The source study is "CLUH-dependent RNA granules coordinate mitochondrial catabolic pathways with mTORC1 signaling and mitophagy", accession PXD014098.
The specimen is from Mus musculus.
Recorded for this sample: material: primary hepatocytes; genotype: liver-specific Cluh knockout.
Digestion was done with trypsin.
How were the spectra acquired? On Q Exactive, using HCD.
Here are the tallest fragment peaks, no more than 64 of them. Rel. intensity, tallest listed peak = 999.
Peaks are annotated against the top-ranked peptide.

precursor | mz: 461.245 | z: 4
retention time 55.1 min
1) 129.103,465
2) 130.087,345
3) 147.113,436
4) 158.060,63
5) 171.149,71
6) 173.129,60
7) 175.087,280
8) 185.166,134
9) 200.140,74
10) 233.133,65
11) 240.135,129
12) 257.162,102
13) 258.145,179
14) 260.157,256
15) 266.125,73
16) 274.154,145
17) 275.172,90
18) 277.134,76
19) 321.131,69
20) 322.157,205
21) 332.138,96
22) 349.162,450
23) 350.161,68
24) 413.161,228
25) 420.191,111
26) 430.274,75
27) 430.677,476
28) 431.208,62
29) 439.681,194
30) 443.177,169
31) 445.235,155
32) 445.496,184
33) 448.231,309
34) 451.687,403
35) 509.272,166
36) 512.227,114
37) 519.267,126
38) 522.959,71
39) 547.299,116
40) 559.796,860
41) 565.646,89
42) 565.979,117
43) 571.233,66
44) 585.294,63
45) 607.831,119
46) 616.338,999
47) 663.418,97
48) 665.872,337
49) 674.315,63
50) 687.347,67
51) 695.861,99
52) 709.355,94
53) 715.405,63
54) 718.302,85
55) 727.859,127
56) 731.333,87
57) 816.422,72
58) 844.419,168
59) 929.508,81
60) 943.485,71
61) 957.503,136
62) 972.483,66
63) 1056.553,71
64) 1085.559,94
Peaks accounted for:
- 147.113: y1 +K
- 275.172: y2 +Q
- 509.272: y9++
- 559.796: y10++ +T
- 616.338: y11++ +L
- 665.872: y12++ +V
- 715.405: y13++ +V
- 522.959: y14+++ +H
- 565.646: y16+++ +GA
- 413.161: b4
- 512.227: b5 +V
- 727.859: b14++
- 129.103: y1-H2O
- 130.087: y1-NH3
- 257.162: y2-H2O
- 258.145: y2-NH3
- 349.162: b4-CH4SO
- 448.231: b5-CH4SO
- 547.299: b6-CH4SO
- 266.125: int GAH
- 565.979: y16+++ isotope
Proposed peptide: M[Oxidation]GAHVVLTARSEEGLQK
Assignment confidence: almost certain
Close rivals: none in contention
Modified residues: oxidation on M1; Molecular formula: C77H132N24O26S; Bond coverage: 10 of 16; Protein match: 11-beta-hydroxysteroid dehydrogenase 1 (Hsd11b1, P50172)